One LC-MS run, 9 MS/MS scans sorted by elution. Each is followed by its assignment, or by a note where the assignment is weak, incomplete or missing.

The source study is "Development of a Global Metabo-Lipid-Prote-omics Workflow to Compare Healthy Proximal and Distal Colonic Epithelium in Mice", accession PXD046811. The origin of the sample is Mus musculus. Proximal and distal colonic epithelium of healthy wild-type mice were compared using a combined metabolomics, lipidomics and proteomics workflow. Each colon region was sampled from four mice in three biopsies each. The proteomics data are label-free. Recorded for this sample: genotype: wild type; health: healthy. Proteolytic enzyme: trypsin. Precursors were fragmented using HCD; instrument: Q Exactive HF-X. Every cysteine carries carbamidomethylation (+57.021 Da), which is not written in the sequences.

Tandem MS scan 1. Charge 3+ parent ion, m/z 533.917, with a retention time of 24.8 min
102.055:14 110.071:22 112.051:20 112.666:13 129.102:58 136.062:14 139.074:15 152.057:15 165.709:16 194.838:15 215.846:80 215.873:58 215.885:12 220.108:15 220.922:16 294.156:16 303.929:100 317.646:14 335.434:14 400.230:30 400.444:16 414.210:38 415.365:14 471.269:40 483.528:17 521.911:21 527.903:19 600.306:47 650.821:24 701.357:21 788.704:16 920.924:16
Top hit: REQPGDDTTEAPQR
Certainty: highly likely
Ion assignments:
600.306  y5
471.269  y4
414.210  b3
400.230  y3
701.357  y6
102.055  imm E

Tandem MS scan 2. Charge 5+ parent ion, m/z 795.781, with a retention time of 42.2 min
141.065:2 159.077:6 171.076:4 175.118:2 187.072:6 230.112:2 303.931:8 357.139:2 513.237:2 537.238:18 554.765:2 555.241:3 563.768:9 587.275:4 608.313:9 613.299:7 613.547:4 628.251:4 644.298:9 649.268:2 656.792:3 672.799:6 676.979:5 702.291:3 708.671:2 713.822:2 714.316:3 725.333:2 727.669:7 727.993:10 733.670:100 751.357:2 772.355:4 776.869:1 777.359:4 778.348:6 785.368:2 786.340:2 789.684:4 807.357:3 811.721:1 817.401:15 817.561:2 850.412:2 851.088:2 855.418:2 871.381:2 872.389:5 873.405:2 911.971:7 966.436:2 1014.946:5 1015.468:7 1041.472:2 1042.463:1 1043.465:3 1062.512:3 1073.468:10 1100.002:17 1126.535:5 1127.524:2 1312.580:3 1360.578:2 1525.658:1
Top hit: AVKEDEAEPAQEEVPTQGEDPPVHSSNSAPQHPKPSR
Certainty: about even
Ion assignments:
817.401  y23+++
608.313  y17+++
911.971  y17++
1126.535  y21++
872.389  b8
1062.512  y20++
850.412  y24+++
751.357  y21+++
708.671  y20+++
175.118  y1
713.822  b13++
725.333  b7-H2O

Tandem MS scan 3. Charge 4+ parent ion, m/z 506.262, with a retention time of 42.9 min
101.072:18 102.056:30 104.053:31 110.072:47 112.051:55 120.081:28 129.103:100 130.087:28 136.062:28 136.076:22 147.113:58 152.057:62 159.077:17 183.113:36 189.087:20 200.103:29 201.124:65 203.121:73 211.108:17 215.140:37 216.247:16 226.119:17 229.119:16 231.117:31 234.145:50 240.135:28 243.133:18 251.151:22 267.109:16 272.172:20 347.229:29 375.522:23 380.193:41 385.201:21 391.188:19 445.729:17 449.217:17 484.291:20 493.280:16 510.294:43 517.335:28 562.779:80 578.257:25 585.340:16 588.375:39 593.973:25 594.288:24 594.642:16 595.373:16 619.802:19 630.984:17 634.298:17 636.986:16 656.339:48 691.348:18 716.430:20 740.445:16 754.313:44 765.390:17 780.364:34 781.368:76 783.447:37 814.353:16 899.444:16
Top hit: IEHLYKNPQAHIEGNMK
Certainty: almost certain
Ion assignments:
129.103  y1-H2O
562.779  y10++
147.113  y1
656.339  b5
110.072  imm H
380.193  b3
215.140  a2
104.053  imm M
102.056  imm E
130.087  y1-NH3
578.257  y5
593.973  y15+++
375.522  y10+++
136.076  imm Y
619.802  y11++
691.348  y6
243.133  b2
101.072  imm Q
445.729  y15++++
449.217  y4
765.390  y13++
636.986  y16+++
899.444  y8
493.280  b4

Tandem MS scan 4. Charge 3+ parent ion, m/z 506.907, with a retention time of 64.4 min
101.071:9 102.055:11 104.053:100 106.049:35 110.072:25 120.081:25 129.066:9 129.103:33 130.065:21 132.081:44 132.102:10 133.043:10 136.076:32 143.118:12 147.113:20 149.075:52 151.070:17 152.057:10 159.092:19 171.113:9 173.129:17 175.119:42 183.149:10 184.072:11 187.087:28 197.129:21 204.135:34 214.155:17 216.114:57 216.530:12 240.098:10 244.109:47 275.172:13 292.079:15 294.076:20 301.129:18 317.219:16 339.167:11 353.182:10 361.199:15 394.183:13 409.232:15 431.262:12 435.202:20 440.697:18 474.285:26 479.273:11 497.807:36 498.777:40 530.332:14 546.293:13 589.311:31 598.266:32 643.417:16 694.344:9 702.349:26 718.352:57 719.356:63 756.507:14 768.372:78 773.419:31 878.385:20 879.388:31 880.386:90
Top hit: KCQSWAAMFPHR
Certainty: about even
Ion assignments:
104.053  imm M
175.119  y1
110.072  imm H
120.081  imm F
159.092  imm W
409.232  y3
133.043  imm C(cam)
101.071  imm Q
Probably co-isolated: GWGLYCAGK (2+, m/z 506.24): y1 147.113, y2 204.135, b2 244.109, y3 275.172, b3 301.129, y4 435.202, y5 598.266, y7 768.372

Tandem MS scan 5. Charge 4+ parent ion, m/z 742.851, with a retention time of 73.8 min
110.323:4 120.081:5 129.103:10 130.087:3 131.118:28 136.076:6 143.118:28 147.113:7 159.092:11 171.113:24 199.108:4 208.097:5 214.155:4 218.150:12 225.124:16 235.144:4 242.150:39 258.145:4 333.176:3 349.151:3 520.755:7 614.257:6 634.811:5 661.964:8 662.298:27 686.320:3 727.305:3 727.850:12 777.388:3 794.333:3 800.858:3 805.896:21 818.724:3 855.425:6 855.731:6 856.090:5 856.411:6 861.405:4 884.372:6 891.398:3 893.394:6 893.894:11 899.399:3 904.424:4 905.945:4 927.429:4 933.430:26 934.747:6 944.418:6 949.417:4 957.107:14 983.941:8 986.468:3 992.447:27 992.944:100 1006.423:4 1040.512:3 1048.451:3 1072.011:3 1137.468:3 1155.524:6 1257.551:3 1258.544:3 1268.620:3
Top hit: VASEQSSHATCTVGVWIDAGSRYETEK
Certainty: almost certain
Ion assignments:
143.118  a2
933.430  y25+++
171.113  b2
805.896  y14++
957.107  y26+++
727.850  y12++
159.092  imm W
129.103  y1-H2O
147.113  y1
520.755  y9++
1155.524  y10
855.425  y15++
136.076  imm Y
634.811  y11++
258.145  b3
861.405  y23+++
904.424  y24+++
130.087  y1-NH3
1072.011  y19++
818.724  y22+++
1268.620  y11
1040.512  y9
777.388  y13++

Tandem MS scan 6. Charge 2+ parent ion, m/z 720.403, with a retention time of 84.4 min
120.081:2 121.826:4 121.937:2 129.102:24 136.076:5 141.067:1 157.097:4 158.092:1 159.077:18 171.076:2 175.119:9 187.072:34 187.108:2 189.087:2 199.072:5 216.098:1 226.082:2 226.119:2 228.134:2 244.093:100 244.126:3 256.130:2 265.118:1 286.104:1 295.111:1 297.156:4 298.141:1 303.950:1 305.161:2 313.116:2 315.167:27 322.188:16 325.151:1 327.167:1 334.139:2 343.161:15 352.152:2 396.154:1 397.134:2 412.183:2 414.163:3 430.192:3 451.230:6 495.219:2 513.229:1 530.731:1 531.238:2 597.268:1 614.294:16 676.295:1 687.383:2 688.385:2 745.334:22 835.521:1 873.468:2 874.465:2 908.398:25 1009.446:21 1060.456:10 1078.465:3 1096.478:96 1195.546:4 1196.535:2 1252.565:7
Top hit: NEFTITHVLIPR
Certainty: about even
Next best: ASGVDRVPELQIR - less likely
The evidence is split between these peptides.
Ion assignments (top candidate):
244.093  b2
175.119  y1
226.082  b2-H2O
120.081  imm F
835.521  y7
216.098  a2
158.092  y1-NH3
Probably co-isolated: DAGVSTYMYEFR (2+, m/z 719.82): b2 187.072, y2 322.188, b4 343.161, b5 430.192, y3 451.230, b6 531.238, y4 614.294, y5 745.334, y6 908.398, y7 1009.446, y8 1096.478, y9 1195.546, y10 1252.565

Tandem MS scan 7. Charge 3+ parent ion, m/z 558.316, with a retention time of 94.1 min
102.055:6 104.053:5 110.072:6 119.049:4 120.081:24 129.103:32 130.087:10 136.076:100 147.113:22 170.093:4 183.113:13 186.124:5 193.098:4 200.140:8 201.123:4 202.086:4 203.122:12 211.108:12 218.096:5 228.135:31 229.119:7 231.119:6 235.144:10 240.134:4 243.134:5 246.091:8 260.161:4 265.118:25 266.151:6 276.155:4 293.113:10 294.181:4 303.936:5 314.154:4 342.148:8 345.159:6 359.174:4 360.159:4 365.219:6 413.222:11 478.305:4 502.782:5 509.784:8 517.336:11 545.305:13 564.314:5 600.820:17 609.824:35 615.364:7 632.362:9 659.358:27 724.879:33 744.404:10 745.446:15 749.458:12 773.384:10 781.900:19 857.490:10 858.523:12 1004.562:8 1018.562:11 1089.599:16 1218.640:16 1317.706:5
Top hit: VYGKFDTIYQVLVK
Certainty: about even
Ion assignments:
136.076  imm Y
129.103  y1-H2O
120.081  imm F
147.113  y1
749.458  y6
130.087  y1-NH3
235.144  a2
Probably co-isolated: LNMVEACLLDKLEK (3+, m/z 559.30): b2 228.135, y2 276.155, b3 359.174, y4 517.336, y5 632.362, y6 745.446, y8 1018.562, y9 1089.599, y10 1218.640, y11 1317.706

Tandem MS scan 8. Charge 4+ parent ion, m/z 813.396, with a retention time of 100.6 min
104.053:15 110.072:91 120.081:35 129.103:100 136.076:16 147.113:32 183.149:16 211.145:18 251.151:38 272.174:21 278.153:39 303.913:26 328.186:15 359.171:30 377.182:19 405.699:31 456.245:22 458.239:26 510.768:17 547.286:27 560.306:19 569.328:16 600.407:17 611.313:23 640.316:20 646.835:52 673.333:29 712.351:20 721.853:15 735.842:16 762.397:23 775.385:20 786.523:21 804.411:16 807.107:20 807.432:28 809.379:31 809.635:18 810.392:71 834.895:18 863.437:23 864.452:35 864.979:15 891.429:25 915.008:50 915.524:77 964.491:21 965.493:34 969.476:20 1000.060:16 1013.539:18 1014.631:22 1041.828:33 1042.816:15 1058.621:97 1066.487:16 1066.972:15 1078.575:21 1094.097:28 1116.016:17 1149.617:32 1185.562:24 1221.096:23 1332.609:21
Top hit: KCGDLVHPLVYCPELHFSEFTSAVADMK
Certainty: highly likely
Ion assignments:
129.103  y1-H2O
110.072  imm H
810.392  b7
278.153  y2
120.081  imm F
147.113  y1
405.699  b7++
673.333  b6
891.429  b15++
1185.562  y11
1221.096  y21++
1332.609  y12
640.316  b16+++
969.476  y9
560.306  b10++
834.895  b14++
510.768  b9++
1116.016  y19++
1066.487  y18++
136.076  imm Y
104.053  imm M
328.186  internal-DLV
721.853  b12++

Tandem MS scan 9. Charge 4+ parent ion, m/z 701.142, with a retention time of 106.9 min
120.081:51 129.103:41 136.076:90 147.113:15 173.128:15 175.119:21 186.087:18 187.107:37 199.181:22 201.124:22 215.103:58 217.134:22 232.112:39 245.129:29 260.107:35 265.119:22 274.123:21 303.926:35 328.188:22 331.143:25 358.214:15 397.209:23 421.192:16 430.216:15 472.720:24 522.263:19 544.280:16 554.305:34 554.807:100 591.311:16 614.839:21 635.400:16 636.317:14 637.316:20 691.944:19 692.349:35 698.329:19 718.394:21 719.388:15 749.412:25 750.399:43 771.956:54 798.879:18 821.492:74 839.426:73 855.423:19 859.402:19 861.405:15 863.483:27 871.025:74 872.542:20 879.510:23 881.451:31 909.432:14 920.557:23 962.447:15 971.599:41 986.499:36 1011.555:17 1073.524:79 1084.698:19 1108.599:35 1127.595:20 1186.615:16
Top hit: CVAVGPGGYTVVVCIGQIVLLKDQKK
Certainty: almost certain
Ion assignments:
136.076  imm Y
871.025  y15++
821.492  y14++
771.956  y13++
129.103  y1-H2O
232.112  a2
260.107  b2
331.143  b3
920.557  y16++
1084.698  y9
698.329  b8
691.944  y12++
635.400  y11++
861.405  b9
147.113  y1
430.216  b4
962.447  b10